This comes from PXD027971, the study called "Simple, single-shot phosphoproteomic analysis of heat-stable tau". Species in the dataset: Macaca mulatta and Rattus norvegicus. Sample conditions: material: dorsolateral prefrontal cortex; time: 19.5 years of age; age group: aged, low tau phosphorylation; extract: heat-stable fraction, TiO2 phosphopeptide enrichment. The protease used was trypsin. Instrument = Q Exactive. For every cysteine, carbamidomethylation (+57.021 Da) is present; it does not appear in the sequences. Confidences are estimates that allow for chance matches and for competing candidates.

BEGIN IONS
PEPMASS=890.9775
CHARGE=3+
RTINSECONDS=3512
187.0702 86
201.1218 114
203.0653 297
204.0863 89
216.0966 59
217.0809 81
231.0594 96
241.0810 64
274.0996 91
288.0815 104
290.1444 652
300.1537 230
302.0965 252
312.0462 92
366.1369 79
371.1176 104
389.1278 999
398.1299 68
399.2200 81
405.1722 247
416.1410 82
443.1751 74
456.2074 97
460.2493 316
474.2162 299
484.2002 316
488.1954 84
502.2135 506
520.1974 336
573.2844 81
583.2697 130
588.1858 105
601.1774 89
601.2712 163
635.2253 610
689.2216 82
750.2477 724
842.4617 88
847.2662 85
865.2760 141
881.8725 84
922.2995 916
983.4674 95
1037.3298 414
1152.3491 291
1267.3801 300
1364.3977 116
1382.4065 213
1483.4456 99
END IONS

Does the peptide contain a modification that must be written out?
No reportable modification.

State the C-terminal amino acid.
Arginine, written R.

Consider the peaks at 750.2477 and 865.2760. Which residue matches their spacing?
The match is aspartate (D): gap 115.0283, residue mass 115.0269.

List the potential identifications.
SDADLVGGGEDGDTDDDDGDDDDDDR (0.99)

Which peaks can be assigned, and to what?
187.0702 int. DA | 203.0653 b2 | 217.0809 int. DT | 231.0594 int. DD | 274.0996 b3 | 288.0815 int. DGD | 290.1444 y2 | 300.1537 int. ADL | 302.0965 int. DAD | 371.1176 b4-H2O | 389.1278 b4 | 399.2200 int. ADLV | 405.1722 y3 | 474.2162 a5 | 484.2002 b5-H2O | 502.2135 b5 | 520.1974 y4 | 573.2844 a6 | 583.2697 b6-H2O | 601.2712 b6 | 635.2253 y5 | 750.2477 y6 | 847.2662 y7-H2O | 865.2760 y7 | 922.2995 y8 | 1037.3298 y9 | 1152.3491 y10 | 1267.3801 y11 | 1364.3977 y12-H2O | 1382.4065 y12 | 1483.4456 y13